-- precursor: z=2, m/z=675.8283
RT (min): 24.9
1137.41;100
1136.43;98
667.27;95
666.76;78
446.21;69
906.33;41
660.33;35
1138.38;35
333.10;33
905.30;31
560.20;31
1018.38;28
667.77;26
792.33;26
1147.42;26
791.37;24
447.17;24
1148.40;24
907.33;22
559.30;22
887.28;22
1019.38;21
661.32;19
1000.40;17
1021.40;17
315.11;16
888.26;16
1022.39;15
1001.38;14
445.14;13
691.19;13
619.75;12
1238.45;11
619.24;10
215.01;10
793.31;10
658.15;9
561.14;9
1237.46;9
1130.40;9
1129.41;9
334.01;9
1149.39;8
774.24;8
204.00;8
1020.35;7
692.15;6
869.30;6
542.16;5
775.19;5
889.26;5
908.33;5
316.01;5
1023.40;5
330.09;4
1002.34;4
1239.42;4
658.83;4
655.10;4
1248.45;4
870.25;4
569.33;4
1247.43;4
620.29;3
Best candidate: NSEAASETQTKGK
Match confidence: 0.75
Also possible: EWEDSKRWSK, 0.05
The fragments do not clearly separate these candidates.
Measured neutral mass: 1349.642 Da
Annotated peaks under the best match:
204.00,y2
315.11,y3-NH3
445.14,a5
542.16,b6-H2O
560.20,b6
667.27,p-H2O²⁺
774.24,y7-NH3
791.37,y7
1129.41,b11-H2O
1130.40,b11-NH3
1147.42,b11
1148.40,b11 M+1

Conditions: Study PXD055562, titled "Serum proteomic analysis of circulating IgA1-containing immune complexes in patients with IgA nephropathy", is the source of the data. The sample was prepared from Homo sapiens. Proteins were proteolysed with trypsin. The mass spectrometer was LTQ Orbitrap Velos. Fragment masses are of low resolution, good to about 0.5 m/z.